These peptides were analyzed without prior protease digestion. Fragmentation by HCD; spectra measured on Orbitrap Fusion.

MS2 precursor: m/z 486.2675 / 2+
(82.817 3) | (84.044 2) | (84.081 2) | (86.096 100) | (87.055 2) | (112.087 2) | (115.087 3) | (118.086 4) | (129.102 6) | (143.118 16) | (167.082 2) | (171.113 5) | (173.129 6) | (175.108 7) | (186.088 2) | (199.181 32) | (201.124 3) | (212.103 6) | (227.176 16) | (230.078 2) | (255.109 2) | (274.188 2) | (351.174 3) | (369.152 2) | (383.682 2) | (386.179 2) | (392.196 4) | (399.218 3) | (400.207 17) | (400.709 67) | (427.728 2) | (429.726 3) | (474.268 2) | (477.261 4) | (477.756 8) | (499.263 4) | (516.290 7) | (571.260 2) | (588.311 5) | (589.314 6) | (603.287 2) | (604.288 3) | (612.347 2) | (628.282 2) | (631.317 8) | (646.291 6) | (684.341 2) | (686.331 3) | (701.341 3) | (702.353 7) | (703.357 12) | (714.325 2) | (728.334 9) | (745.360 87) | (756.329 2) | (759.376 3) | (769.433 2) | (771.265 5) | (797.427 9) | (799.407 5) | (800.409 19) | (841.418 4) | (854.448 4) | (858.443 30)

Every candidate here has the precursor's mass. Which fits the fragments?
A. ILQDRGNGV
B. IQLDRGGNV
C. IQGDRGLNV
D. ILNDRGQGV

ILNDRGQGV, choice D. Matched b and y ions stand at 10 for A, 5 for B, 5 for C and 13 for D.

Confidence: 0.99
Peaks accounted for:
84.044	imm Q-NH3
86.096	imm L/I
87.055	imm N
112.087	imm R-NH3
118.086	y1
175.108	y2
186.088	GQ internal
199.181	a2
227.176	b2
230.078	ND internal
386.179	NDR internal
399.218	b7^2
427.728	b8^2
429.726	y8^2
477.261	p-H2O^2
477.756	p-NH3^2
499.263	y5-NH3
516.290	y5
612.347	b5
631.317	y6
728.334	y7-NH3
745.360	y7
769.433	a7
797.427	b7
841.418	y8-NH3
854.448	b8
858.443	y8
Probable second peptide in the scan: GLPNNAERV [z=2] - b2 171.113, y2 274.188, y4 474.268, y5 588.311, y6 702.353, y7 799.407